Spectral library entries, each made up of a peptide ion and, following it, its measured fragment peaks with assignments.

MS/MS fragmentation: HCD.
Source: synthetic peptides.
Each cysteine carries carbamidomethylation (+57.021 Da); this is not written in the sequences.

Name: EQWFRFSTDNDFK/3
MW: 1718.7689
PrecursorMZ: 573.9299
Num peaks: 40
120.081 16 F immonium
129.066 12
129.102 7 y1-H2O
147.076 4
147.113 8 y1
159.092 27 W immonium
195.077 4
212.103 8
223.070 3
240.098 26 b2-H2O
258.108 8 b2
294.181 27 y2
304.178 4 int(FR)
381.156 3
398.183 4
409.150 5
426.177 12 b3-H2O
482.554 8
488.231 5 y11+++
523.251 9 y4
524.913 4
556.258 4 y9-H2O++
565.266 33 y9++
568.589 4
638.278 10 y5
638.801 63 y10++
712.326 5
722.838 3 y11-H2O++
723.331 5 y11-NH3++
729.347 9 b5-H2O
731.841 100 y11++
739.325 16 y6
787.356 5 y12-NH3++
826.355 8 y7
836.353 4
876.425 3
878.448 4
973.432 5 y8
983.422 5
1169.504 8
Match probability: 0.99